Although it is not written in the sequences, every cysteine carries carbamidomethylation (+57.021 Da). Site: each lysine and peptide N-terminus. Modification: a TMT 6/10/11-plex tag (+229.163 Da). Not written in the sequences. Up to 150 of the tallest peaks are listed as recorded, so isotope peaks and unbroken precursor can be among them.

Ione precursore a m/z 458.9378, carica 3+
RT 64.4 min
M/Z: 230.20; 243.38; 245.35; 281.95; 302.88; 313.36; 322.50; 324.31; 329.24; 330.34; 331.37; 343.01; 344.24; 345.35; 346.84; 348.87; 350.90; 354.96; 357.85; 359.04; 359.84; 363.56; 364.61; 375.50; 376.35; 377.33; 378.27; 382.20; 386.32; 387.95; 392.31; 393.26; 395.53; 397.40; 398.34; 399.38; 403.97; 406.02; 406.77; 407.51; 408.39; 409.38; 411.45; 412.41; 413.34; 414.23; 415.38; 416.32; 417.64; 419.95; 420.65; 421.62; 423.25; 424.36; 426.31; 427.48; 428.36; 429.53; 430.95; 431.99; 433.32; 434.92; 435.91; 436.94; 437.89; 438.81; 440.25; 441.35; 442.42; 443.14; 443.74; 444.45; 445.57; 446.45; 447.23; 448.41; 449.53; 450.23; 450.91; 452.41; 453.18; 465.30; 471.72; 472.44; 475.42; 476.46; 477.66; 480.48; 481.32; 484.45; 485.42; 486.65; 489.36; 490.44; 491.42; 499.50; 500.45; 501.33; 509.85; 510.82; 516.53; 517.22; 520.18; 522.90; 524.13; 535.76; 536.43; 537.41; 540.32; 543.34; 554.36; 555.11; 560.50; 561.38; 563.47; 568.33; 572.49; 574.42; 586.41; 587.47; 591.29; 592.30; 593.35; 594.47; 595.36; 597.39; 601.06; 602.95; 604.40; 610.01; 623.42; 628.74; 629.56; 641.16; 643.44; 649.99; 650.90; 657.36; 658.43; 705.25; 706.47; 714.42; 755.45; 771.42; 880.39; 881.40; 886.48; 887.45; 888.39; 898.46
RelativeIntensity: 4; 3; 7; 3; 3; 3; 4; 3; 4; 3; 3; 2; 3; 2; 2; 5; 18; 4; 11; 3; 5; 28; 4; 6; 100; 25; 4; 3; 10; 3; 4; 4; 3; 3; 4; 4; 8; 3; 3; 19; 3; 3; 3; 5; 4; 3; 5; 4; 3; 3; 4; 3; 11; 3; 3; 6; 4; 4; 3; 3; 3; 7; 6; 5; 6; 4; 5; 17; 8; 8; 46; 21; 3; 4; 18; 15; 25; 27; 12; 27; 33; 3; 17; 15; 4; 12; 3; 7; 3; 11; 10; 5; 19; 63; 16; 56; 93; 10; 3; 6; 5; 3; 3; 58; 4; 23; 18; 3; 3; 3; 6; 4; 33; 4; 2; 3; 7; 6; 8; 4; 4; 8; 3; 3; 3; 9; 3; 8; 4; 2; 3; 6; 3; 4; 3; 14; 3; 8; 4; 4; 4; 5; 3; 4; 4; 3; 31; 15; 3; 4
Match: LENAGGDLK
Confidence: 99%
Mods: only the fixed ones | Chemical formula: C54[13C]8H105N13[15N]2O19 | Share of listed intensity explained: 31% | Cleavages seen: 6 of 8 | Source protein: GMP synthase [glutamine-hydrolyzing] (GMPS, P49915) | Location: 10-18 | Species: Homo sapiens | Observed mass: 1373.792 Da | Residues whose order the peaks leave open: L1-E2, N3-A4
Ion assignments: b5 2+ at 357.85, y1 at 376.35, y1 isotope at 377.33, b6 2+ or y6-H2O 2+ at 386.32, b7 2+ at 443.74, y7 2+ at 452.41, prec-H2O 3+ at 453.18, b2 or y2-NH3 at 472.44, y2 at 489.36, b8 2+ at 500.45, y3 at 604.40, b4 at 657.36, b4 isotope at 658.43, b5 at 714.42, b7 at 886.48, b7 isotope at 887.45

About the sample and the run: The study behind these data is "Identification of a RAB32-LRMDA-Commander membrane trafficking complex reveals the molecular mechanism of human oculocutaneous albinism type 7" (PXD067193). The sample under study is from Homo sapiens. The sample: material: GFP-trap pulldown from cultured cells; treatment: GFP-trap pull-down; method: TMT 10plex, high-pH fractionated, SPS-MS3, Proteome Discoverer result file. The peptides come from proteins digested with trypsin. Fragmented by CID. The fragment scans are low resolution (about ±0.5 m/z).